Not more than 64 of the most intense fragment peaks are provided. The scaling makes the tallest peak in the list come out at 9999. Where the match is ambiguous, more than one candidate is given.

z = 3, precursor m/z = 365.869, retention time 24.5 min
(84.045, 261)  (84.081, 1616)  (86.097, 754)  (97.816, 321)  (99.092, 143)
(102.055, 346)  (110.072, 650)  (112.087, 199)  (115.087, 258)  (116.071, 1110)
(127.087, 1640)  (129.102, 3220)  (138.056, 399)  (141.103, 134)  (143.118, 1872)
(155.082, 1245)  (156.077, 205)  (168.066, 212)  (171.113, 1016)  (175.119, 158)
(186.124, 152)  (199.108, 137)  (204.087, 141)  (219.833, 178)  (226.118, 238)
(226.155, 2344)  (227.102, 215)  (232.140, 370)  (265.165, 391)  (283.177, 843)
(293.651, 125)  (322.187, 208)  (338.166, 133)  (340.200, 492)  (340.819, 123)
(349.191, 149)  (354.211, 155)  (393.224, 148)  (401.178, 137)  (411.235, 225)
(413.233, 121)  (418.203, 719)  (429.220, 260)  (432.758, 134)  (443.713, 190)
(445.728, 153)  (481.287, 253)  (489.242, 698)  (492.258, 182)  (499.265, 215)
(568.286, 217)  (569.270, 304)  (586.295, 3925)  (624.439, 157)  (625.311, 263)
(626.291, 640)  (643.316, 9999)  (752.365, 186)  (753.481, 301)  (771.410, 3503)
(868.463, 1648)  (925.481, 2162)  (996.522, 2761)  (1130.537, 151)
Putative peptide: VAGPKGPAGERG
Reliability: 99%
Chemical formula: C46H78N16O15
Theoretical neutral mass: 1094.5833 Da
Share of listed intensity explained: 77%
Backbone bonds with an ion: 9 of 11
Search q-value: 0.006
Organism: Homo sapiens
Labelled peaks:
ion	m/z
y2	232.140
y4	418.203
y5	489.242
y6	586.295
y6^2+	293.651
y7	643.316
y8	771.410
y9	868.463
y10	925.481
y11	996.522
b2	171.113
y4-17	401.178
y6-18	568.286
y6-17	569.270
y7-18	625.311
y7-17	626.291
a2	143.118
int. GP-28	127.087
int. GP	155.082
int. KG	186.124
int. AGP	226.118
int. PK	226.155
int. GPK	283.177
int. GPKG	340.200
int. AGPK	354.211
Imm-E-18	84.045
Imm-K-17	84.081
Imm-E	102.055
Imm-R-17	112.087

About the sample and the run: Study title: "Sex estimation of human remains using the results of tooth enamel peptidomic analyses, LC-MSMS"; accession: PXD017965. This one is from Homo sapiens. Experimental condition: material: tooth enamel (archaeological remains). The analysis was done without digesting the sample with a protease. MS/MS acquired on Q Exactive.